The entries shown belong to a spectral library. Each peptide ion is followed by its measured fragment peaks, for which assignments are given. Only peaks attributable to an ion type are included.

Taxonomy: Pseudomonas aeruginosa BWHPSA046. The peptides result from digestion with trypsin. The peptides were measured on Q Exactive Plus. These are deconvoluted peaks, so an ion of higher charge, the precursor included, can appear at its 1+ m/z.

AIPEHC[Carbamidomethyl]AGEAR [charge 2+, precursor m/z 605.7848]
110.0719  141 [imm. H]
157.1340  182 [a(2)+]
175.1193  75 [y(1)+]
246.1564  88 [y(2)+]
663.2892  151 [y(6)+]
800.3459  525 [y(7)+]
1026.4430  999 [y(9)+]
Match probability: 0.99

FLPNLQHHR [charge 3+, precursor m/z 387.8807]
84.0450  66 [imm. Q-NH3]
86.0969  646 [imm. L/I]
101.0715  30 [imm. Q]
110.0715  204 [imm. H]
112.0874  25 [imm. R-NH3]
120.0809  914 [imm. F]
158.0927  23 [y(1)-NH3+]
175.1191  249 [y(1)+]
184.1087  36 [int(PN-CO)]
212.1026  231 [int(PN)]
233.1644  526 [a(2)+]
261.1590  57 [b(2)+]
295.1509  19 [y(2)-NH3+]
312.1769  168 [y(2)+]
325.1884  63 [int(LPN)]
345.6943  43 [y(5)++]
394.2018  42 [y(6)-NH3++]
449.2359  201 [y(3)+]
453.2471  27 [int(PNLQ)]
560.2643  15 [y(4)-NH3+]
577.2938  190 [y(4)+]
690.3778  221 [y(5)+]
727.3581  23 [int(PNLQHH)]
787.3927  17 [y(6)-NH3+]
804.4206  413 [y(6)+]
884.4506  131 [y(7)-NH3+]
901.4734  999 [y(7)+]
Match probability: 0.99